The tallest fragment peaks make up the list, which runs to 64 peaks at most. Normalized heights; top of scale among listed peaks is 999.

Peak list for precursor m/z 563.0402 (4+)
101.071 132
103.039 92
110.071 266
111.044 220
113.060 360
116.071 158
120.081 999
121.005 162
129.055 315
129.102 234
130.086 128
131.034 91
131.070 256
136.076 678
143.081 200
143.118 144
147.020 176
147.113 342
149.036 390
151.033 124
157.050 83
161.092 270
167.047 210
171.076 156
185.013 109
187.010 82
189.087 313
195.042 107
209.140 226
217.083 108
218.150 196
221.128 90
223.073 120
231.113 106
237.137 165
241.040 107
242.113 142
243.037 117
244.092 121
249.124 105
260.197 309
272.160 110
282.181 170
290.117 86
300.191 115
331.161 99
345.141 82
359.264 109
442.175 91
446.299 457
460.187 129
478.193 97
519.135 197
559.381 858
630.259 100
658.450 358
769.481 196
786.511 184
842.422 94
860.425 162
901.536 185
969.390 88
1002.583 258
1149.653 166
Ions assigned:
101.071,Imm-Q
120.081,Imm-F
129.102,y1-H2O
130.086,y1-NH3
136.076,Imm-Y
143.081,int. AA
147.113,y1
161.092,a2
171.076,b2-H2O
189.087,b2
217.083,int. TD
221.128,int. FT-CO
231.113,int. FT-H2O
242.113,b3-H2O
244.092,int. DQ
249.124,int. FT
260.197,y2
272.160,int. TGI
282.181,int. VLS-H2O
290.117,int. AAM[Oxidation]
300.191,int. VLS
331.161,b4
345.141,int. TDQ
359.264,y3
446.299,y4
460.187,b5-H2O
478.193,b5
559.381,y5
658.450,y6
769.481,y7-NH3
786.511,y7
901.536,y8
969.390,b10-H2O
1002.583,y9
1149.653,y10
Interpretation: STAAM[Oxidation]STYTGIFTDQVLSVLK (99%)
Modified residues: oxidation on M5; Chemical formula: C99H161N23O34S; Calculated monoisotopic mass: 2248.1297 Da; Precursor error: +0.9 ppm; Share of listed intensity explained: 62%; Cleavages seen: 13 of 20; Protein match: Apolipoprotein C-II (APOC2, P02655); Protein positions: 78-98; Organism: Homo sapiens; Precursor neutral mass: 2248.132 Da; Order taken from the database: S1-T2, S6-I11

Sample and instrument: Species sampled: Homo sapiens. HDL isolated from plasma, digested; peptides separated by strong cation exchange in salt steps (2–500 mM) followed by reversed-phase LC-MS/MS on a Q Exactive. The sample: material: high density lipoprotein (HDL) particles; clinical group: chronic heart failure, NYHA class IIIb; fraction: SCX salt step 200 mM; method: 2D SCX/RP LC-MS/MS, Q Exactive. Digestion was done with trypsin. Which fragmentation method? HCD.